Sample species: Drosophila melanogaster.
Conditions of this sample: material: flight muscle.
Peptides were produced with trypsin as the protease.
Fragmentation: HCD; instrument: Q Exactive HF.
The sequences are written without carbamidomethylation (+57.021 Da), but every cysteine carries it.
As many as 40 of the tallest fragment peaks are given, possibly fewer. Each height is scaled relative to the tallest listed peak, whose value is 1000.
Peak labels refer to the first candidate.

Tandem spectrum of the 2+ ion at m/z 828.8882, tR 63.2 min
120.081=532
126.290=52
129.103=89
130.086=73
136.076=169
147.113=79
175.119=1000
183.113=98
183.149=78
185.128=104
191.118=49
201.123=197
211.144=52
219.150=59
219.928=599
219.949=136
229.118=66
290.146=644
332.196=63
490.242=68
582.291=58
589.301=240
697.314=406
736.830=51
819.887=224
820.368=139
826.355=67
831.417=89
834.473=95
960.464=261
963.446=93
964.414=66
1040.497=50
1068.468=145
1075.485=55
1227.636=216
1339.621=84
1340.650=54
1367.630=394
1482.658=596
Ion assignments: 175.119 = y1 +R; 290.146 = y2 +D; 589.301 = y5 +VAE; 831.417 = y7 +LE; 960.464 = y8 +E; 1075.485 = y9 +D; 736.830 = y12++ +FVE[+21.9819]; 185.128 = b2 +LA; 332.196 = b3 +F; 582.291 = b5 +VE[+21.9819]; 697.314 = b6 +D; 826.355 = b7 +E; 1068.468 = b9 +LE; 1367.630 = b12 +VAE; 1482.658 = b13 +D; 819.887 = precursor-H2O++; 820.368 = precursor-NH3++; 201.123 = EV-CO internal; 229.118 = EV internal; 120.081 = imm. F
Candidate: LAFVEDELEVAEDR and a sodium ion in place of a proton (+21.982 Da), position not fixed by the fragments, 0.90
From protein: Tropomyosin-2 (Tm2, P09491); Location: 169-182; Organism: Drosophila melanogaster; Observed mass: 1655.762 Da